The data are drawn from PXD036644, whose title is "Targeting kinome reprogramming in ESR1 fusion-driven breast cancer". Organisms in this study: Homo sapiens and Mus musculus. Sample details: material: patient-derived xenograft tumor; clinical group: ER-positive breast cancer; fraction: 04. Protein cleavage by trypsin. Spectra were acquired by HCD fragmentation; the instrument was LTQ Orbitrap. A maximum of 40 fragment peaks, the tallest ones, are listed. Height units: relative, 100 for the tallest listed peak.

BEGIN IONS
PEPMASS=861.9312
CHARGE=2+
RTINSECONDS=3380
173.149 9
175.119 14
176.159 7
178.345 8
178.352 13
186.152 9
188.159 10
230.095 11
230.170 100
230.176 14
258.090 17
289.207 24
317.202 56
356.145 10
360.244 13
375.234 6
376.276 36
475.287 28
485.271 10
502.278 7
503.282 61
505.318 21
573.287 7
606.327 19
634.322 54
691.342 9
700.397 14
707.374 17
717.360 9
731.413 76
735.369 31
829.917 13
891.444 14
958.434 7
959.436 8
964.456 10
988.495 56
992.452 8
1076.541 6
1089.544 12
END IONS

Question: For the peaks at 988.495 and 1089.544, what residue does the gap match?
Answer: The difference is 101.049, which corresponds to threonine (T), residue mass 101.048.

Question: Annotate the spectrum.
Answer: internal-PC(+57.02)-CO at 230.095, intact tag at 230.170, internal-PC(+57.02) at 258.090, a1+ at 289.207, b1+ at 317.202, internal-PEE at 356.145, y1+ at 376.276, a2+ at 475.287, b2-H2O+ at 485.271, b2+ at 503.282, y2+ at 505.318, a3+ at 606.327, b3+ at 634.322, a4+ at 707.374, b4-H2O+ at 717.360, y4+ at 731.413, b4+ at 735.369, y5+ at 891.444, a6+ at 964.456, y6+ at 988.495, b6+ at 992.452, y7+ at 1089.544

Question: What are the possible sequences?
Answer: (+229.16)-SWMTPC(+57.02)PEEK(+229.16) (confident, 99%)

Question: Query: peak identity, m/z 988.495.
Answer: Assignment for m/z 988.495: y6+, i.e. the last 6 residues (PCPEEK), charge 1+.

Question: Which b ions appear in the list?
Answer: b1, b2, b3, b4 and b6.